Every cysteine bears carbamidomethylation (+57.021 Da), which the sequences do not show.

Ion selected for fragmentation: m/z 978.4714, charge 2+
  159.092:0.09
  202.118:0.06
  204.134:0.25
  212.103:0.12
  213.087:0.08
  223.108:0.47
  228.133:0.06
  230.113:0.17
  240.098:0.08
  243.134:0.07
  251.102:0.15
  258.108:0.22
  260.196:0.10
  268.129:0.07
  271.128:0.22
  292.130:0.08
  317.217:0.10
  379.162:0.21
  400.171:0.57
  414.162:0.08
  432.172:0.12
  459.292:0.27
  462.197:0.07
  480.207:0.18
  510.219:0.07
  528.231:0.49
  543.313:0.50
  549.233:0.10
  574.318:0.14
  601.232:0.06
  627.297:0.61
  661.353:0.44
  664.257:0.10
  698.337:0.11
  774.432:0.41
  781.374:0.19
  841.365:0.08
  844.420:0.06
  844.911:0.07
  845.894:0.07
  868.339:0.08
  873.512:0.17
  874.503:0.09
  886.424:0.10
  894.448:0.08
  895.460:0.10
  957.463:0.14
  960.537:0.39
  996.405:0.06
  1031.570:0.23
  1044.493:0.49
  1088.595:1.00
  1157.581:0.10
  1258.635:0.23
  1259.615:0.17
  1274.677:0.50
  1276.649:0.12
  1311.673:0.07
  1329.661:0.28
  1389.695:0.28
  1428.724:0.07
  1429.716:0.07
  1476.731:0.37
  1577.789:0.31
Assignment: SYQTSDWGASVLSDAQLK, probability 0.99
PTMs: none | Calculated mass: 1954.9272 Da | Error: +0.5 ppm | Explained intensity: 53% | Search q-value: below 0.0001 | From protein: DNA polymerase I (polA, O67779) | Protein's organism: Aquifex aeolicus | Order taken from the database: S1-Y2, A15-Q16, L17-K18
Peak assignments:
  159.092:0.09 [imm W]
  202.118:0.06 [int(QT-CO)]
  204.134:0.25 [unassigned]
  212.103:0.12 [int(QT-H2O)]
  213.087:0.08 [unassigned]
  223.108:0.47 [a(2)]
  228.133:0.06 [unassigned]
  230.113:0.17 [int(QT)]
  240.098:0.08 [unassigned]
  243.134:0.07 [unassigned]
  251.102:0.15 [b(2)]
  258.108:0.22 [unassigned]
  260.196:0.10 [y(2)]
  268.129:0.07 [unassigned]
  271.128:0.22 [unassigned]
  292.130:0.08 [int(YQ)]
  317.217:0.10 [unassigned]
  379.162:0.21 [b(3)]
  400.171:0.57 [unassigned]
  414.162:0.08 [unassigned]
  432.172:0.12 [int(QTSD)]
  459.292:0.27 [y(4)]
  462.197:0.07 [b(4)-H2O]
  480.207:0.18 [b(4)]
  510.219:0.07 [unassigned]
  528.231:0.49 [unassigned]
  543.313:0.50 [unassigned]
  549.233:0.10 [b(5)-H2O]
  574.318:0.14 [y(5)]
  601.232:0.06 [unassigned]
  627.297:0.61 [unassigned]
  661.353:0.44 [y(6)]
  664.257:0.10 [b(6)-H2O]
  698.337:0.11 [unassigned]
  774.432:0.41 [y(7)]
  781.374:0.19 [unassigned]
  841.365:0.08 [unassigned]
  844.420:0.06 [y(16)-H2O++]
  844.911:0.07 [y(16)-NH3++]
  845.894:0.07 [unassigned]
  868.339:0.08 [b(7)]
  873.512:0.17 [y(8)]
  874.503:0.09 [unassigned]
  886.424:0.10 [unassigned]
  894.448:0.08 [unassigned]
  895.460:0.10 [unassigned]
  957.463:0.14 [unassigned]
  960.537:0.39 [y(9)]
  996.405:0.06 [b(9)]
  1031.570:0.23 [y(10)]
  1044.493:0.49 [unassigned]
  1088.595:1.00 [y(11)]
  1157.581:0.10 [unassigned]
  1258.635:0.23 [unassigned]
  1259.615:0.17 [unassigned]
  1274.677:0.50 [y(12)]
  1276.649:0.12 [unassigned]
  1311.673:0.07 [unassigned]
  1329.661:0.28 [unassigned]
  1389.695:0.28 [y(13)]
  1428.724:0.07 [unassigned]
  1429.716:0.07 [unassigned]
  1476.731:0.37 [y(14)]
  1577.789:0.31 [y(15)]

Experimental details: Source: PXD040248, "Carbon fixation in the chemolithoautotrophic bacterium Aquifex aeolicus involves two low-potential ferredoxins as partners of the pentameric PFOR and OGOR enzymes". Origin (species): Aquifex aeolicus. Shotgun proteomic profiling of the chemolithoautotrophic hyperthermophile Aquifex aeolicus grown on hydrogen, thiosulfate and CO2, to check which carbon fixation enzymes (reverse TCA cycle, putative Wood-Ljungdahl-like pathway) are produced. These two runs are duplicate total-protein extracts prepared with the S-Trap method; there is no experimental contrast. Digest: trypsin. Mass spectrometer: Q Exactive. Fragmentation method: HCD.